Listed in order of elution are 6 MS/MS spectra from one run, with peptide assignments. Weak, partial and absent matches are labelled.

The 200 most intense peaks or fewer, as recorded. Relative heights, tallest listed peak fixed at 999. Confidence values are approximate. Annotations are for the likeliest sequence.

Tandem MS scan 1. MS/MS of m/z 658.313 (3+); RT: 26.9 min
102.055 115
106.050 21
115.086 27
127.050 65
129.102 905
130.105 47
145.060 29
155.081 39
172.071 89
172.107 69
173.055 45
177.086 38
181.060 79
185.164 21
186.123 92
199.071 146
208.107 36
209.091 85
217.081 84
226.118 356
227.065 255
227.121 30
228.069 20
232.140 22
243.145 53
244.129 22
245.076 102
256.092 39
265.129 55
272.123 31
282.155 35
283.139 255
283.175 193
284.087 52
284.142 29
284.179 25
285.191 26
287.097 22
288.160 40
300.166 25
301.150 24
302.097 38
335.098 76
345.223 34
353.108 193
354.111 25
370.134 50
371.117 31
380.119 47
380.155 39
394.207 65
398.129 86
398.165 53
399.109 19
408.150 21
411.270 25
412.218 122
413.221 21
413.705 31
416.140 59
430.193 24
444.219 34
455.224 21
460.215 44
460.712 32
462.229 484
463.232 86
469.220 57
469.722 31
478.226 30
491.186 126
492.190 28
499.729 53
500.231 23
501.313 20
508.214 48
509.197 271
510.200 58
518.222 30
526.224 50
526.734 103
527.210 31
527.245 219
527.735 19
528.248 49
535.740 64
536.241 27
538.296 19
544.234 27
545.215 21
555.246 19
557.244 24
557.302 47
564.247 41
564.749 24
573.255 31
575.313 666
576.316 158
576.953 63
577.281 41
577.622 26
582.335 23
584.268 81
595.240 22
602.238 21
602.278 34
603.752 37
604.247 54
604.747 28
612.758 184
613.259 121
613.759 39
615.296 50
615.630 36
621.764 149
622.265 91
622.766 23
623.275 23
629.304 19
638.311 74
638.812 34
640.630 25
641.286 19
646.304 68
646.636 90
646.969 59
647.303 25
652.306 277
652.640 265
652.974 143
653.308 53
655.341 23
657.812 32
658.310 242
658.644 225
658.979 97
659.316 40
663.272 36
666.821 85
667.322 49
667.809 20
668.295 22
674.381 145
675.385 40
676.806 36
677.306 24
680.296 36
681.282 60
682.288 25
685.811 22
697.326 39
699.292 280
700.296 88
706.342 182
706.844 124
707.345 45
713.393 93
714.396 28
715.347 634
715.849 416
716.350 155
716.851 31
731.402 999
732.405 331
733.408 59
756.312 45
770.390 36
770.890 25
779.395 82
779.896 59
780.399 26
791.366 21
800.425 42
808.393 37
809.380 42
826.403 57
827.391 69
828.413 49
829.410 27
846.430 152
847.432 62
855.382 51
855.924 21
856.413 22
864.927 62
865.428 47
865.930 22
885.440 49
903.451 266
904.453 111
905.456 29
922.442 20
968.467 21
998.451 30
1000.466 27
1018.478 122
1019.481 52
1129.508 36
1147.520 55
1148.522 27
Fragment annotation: -
Top hit: unknown
Precursor neutral mass: 1971.917 Da

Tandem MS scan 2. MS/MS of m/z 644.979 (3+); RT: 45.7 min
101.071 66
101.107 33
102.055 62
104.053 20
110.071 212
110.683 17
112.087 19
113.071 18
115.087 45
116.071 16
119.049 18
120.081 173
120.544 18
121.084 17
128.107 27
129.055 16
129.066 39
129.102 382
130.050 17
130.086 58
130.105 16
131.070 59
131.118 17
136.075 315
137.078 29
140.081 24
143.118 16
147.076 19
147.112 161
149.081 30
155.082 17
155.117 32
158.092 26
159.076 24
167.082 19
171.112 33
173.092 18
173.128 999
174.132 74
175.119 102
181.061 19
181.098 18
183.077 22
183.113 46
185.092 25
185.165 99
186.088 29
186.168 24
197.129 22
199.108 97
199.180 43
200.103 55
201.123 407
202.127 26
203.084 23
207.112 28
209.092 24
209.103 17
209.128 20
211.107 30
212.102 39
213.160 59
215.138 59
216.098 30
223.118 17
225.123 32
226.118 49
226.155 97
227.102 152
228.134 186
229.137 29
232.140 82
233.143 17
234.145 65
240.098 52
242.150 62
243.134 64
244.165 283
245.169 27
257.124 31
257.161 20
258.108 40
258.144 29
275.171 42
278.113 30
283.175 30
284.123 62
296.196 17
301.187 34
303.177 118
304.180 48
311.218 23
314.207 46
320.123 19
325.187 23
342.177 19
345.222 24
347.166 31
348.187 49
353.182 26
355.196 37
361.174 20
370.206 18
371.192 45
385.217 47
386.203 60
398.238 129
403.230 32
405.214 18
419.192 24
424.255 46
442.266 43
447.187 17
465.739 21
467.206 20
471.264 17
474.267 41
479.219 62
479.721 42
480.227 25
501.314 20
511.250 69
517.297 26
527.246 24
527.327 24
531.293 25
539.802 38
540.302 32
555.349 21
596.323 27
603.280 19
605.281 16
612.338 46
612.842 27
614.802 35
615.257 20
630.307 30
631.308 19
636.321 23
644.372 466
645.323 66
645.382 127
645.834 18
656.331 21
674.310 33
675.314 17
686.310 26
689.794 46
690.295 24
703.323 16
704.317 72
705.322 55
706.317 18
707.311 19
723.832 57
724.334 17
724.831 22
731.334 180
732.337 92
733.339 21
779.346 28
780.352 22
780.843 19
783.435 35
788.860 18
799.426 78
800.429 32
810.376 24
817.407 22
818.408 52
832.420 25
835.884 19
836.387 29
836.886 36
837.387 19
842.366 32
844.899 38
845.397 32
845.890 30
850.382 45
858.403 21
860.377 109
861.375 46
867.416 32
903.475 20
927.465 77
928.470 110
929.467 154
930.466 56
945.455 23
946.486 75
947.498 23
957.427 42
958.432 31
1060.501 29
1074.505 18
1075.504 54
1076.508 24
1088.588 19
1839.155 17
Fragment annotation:
ion	m/z
y1	147.112
y2	244.165
y4	442.266
y5	555.349
y7	783.435
y14++	810.376
b2	201.123
b3	314.207
b7	779.346
b8	850.382
y1-H2O	129.102
y1-NH3	130.086
y2-H2O	226.155
y4-H2O	424.255
y8-NH3	929.467
y15-NH3++	858.403
b2-H2O	183.113
b3-H2O	296.196
b15-H2O++	836.387
b15-NH3++	836.886
a2	173.128
internal NLP	325.187
internal NNL	342.177
immonium Q	101.071
immonium K	101.107
immonium E	102.055
immonium H	110.071
immonium Y	136.075
y1-H2O iso1	130.105
immonium Y iso1	137.078
a2 iso1	174.132
b2 iso1	202.127
y2 iso1	245.169
b7 iso1	780.352
b15-NH3++ iso1	837.387
y8-NH3 iso1	930.466
Top hit: SLLEGQEAHYNNLPTPK, carrying a sodium ion in place of a proton (+21.982 Da) at an undetermined site
ID confidence: 90%
Protein: Keratin, type I cytoskeletal 19 (Krt19, P19001); Protein positions: 385-401; Precursor neutral mass: 1931.915 Da

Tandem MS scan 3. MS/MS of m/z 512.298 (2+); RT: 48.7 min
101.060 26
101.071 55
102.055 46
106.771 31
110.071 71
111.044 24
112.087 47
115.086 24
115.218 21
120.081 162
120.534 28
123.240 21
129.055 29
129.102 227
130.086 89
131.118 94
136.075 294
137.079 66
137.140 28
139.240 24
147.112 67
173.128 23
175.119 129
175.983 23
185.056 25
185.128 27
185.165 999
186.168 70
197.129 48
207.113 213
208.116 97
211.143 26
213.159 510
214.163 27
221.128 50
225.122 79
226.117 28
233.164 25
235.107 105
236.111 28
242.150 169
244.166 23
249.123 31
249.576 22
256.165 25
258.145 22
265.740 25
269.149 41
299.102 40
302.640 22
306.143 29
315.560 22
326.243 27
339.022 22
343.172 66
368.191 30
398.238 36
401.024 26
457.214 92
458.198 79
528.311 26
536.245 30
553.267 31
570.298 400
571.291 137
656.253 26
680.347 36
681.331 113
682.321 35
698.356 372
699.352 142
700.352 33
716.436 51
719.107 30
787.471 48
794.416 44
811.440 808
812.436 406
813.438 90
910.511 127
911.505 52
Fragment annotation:
ion	m/z
y1	175.119
y4	457.214
y5	570.298
y6	698.356
y7	811.440
y8	910.511
b2	213.159
b3	326.243
y3-NH3	343.172
y5-NH3	553.267
y6-H2O	680.347
y6-NH3	681.331
y7-NH3	794.416
a2	185.165
internal LQ	242.150
immonium Q	101.071
immonium R-NH3	112.087
a2 iso1	186.168
b2 iso1	214.163
Top hit: IVLQID[Dehydrated]NAR
ID confidence: 90%
Bonds covered: 6 of 8; Precursor neutral mass: 1022.581 Da

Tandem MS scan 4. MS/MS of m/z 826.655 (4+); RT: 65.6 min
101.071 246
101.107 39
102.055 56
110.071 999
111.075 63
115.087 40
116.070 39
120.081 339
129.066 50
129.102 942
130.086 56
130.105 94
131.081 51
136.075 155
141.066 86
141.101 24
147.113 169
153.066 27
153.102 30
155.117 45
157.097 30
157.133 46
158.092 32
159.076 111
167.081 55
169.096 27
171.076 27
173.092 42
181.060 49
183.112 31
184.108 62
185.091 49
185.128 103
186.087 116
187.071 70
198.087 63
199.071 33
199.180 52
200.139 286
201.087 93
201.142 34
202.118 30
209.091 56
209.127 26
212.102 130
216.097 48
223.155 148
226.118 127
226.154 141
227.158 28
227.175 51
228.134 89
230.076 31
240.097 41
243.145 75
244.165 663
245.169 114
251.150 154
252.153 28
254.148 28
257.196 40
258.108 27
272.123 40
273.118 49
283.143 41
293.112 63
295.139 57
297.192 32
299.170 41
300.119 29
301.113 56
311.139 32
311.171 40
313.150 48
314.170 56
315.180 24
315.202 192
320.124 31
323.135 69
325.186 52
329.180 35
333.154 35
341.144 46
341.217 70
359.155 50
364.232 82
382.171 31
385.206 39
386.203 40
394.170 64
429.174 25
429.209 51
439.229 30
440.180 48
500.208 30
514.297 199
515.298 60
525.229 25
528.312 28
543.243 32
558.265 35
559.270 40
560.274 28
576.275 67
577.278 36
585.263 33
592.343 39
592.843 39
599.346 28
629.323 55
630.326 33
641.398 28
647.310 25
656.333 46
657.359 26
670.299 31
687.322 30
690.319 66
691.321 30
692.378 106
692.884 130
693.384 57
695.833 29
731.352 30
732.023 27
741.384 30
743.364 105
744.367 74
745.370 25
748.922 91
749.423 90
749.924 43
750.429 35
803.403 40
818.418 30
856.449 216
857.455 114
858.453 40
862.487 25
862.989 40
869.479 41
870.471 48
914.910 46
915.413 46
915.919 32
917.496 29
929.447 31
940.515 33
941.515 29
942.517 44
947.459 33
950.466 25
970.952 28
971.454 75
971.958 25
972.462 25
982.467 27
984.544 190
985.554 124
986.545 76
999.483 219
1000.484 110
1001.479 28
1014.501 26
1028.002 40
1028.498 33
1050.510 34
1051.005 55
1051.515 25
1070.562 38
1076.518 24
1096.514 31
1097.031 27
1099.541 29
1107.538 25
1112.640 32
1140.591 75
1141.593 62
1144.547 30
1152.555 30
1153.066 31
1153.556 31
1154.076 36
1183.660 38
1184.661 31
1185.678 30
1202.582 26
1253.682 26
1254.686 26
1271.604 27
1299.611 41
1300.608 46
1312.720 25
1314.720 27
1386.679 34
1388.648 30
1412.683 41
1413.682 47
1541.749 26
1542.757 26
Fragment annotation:
ion	m/z
y8	999.483
y17++	1051.005
b2	187.071
b3	301.113
b4	429.209
b5	576.275
b6	690.319
b7	818.418
b8	947.459
b15++	914.910
b16++	971.454
b17++	1028.002
b18++	1096.514
b18+++	731.352
y1-NH3	158.092
y4-H2O	543.243
y8-NH3	982.467
b5-H2O	558.265
b8-H2O	929.447
b11-H2O	1300.608
b19-NH3++	1144.547
a2	159.076
a3	273.118
internal LPN	325.186
internal ILH	364.232
internal KEQ	386.203
internal PNLN	439.229
internal FYE	440.180
immonium Q	101.071
immonium K	101.107
immonium E	102.055
immonium H	110.071
immonium F	120.081
immonium Y	136.075
immonium H iso1	111.075
b5 iso1	577.278
b6 iso1	691.321
b15++ iso1	915.413
b15++ iso2	915.919
b16++ iso1	971.958
b16++ iso2	972.462
y8 iso1	1000.484
y8 iso2	1001.479
b17++ iso1	1028.498
y17++ iso1	1051.515
Top hit: ADNKFNKEQQN[Deamidated]AFYEILHLPNLNEEQR
ID confidence: 60%
Alternative assignments: ADNKFNKEQ[Deamidated]QNAFYEILHLPNLNEEQR (5%); ADNKFNKEQQ[Deamidated]NAFYEILHLPNLNEEQR (5%)
The fragments leave the site open.
Precursor neutral mass: 3302.591 Da

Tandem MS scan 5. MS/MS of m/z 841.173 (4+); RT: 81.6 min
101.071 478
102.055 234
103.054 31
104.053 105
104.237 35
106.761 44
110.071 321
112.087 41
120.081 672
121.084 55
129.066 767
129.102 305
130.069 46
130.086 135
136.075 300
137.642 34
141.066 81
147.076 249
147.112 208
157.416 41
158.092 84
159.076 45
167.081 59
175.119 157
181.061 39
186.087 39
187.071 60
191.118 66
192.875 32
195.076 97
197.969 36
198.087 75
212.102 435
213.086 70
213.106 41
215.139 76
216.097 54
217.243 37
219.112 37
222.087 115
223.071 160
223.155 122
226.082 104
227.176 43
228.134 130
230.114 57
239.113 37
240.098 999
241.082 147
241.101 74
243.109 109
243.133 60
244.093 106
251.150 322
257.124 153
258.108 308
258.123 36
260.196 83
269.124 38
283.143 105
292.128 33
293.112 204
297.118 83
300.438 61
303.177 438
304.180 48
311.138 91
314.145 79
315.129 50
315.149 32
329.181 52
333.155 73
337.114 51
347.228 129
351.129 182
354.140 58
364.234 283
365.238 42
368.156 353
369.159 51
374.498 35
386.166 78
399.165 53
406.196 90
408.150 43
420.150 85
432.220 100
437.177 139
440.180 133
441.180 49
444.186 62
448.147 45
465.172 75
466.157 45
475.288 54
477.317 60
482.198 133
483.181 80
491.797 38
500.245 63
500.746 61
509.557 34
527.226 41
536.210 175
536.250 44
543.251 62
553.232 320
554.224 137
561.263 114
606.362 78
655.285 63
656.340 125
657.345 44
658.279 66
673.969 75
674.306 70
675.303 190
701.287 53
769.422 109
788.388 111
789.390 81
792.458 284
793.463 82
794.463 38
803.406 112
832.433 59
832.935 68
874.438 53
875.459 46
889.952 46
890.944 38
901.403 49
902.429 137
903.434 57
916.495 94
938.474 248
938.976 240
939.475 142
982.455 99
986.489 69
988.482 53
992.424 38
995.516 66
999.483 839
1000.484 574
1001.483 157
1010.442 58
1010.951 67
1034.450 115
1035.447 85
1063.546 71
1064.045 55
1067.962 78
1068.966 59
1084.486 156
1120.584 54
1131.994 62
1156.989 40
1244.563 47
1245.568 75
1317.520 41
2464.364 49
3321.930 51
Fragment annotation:
ion	m/z
y1	147.112
y2	260.196
y3	347.228
y4	475.288
y7	792.458
y14++	832.433
y15++	889.952
y16++	938.474
y18++	1063.546
b2	258.108
b3	386.166
y1-H2O	129.102
y1-NH3	130.086
b2-H2O	240.098
b2-NH3	241.082
b3-H2O	368.156
b4-H2O	482.198
b4-NH3	483.181
b5-H2O	553.232
b5-NH3	554.224
b6-NH3	701.287
a1	102.055
a2	230.114
internal QNA	314.145
internal IQS	329.181
internal NAF	333.155
internal ILH	364.234
internal YEI	406.196
internal FYE	440.180
internal ILHL	477.317
internal EEQR	543.251
immonium Q	101.071
immonium H	110.071
immonium R-NH3	112.087
immonium F	120.081
immonium Y	136.075
immonium F iso1	121.084
b2-H2O iso1	241.101
internal QNA iso1	315.149
internal ILH iso1	365.238
b3-H2O iso1	369.159
internal FYE iso1	441.180
y7 iso1	793.463
y7 iso2	794.463
y14++ iso1	832.935
y16++ iso1	938.976
y16++ iso2	939.475
y18++ iso1	1064.045
Top hit: EQQNAFYEILHLPN[Deamidated]LTEEQRN[Deamidated]GFIQSLK
ID confidence: 75%
Alternative assignments: EQQNAFYEILHLPNLTEEQ[Deamidated]RN[Deamidated]GFIQSLK (5%)
The fragments leave the site open.
Protein: Immunoglobulin G-binding protein A (spa, P38507); Protein positions: 277-304; Precursor neutral mass: 3360.663 Da

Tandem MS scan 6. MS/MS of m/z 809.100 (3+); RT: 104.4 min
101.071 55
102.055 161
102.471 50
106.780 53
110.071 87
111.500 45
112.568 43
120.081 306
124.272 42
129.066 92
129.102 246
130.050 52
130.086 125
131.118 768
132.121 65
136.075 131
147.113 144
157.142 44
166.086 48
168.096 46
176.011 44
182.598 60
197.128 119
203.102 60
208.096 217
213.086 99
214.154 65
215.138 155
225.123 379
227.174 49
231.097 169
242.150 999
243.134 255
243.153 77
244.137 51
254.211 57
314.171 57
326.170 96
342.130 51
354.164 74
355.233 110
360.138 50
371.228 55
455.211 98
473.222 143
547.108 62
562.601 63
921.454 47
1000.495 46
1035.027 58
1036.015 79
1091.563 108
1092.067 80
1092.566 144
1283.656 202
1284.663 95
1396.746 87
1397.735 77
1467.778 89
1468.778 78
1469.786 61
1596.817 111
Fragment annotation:
ion	m/z
y1	147.113
y15++	921.454
y17++	1035.027
y18++	1091.563
b2	242.150
b3	355.233
y1-H2O	129.102
y1-NH3	130.086
y4-NH3	473.222
b2-NH3	225.123
a1	101.071
a2	214.154
internal ELK	371.228
immonium E	102.055
immonium Y	136.075
b2 iso1	243.153
y18++ iso1	1092.067
y18++ iso2	1092.566
Top hit: QLIVKQYQAAYEQELKDDLK via the M+2 peak
ID confidence: 60%
Precursor neutral mass: 2424.278 Da (M+2 peak)

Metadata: Sample source (organism): Mus musculus. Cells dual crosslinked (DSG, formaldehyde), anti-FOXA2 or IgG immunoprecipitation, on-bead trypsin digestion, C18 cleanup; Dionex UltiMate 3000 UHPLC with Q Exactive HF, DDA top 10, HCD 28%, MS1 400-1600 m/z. Recorded for this sample: strain: Fh1fl/fl cell line; material: cells; genotype: wild type (Fh1 floxed); time: 48 hours culture; extract: RIME immunoprecipitation, on-bead tryptic digest. Digestion enzyme: trypsin. Which instrument and fragmentation? Q Exactive HF and HCD.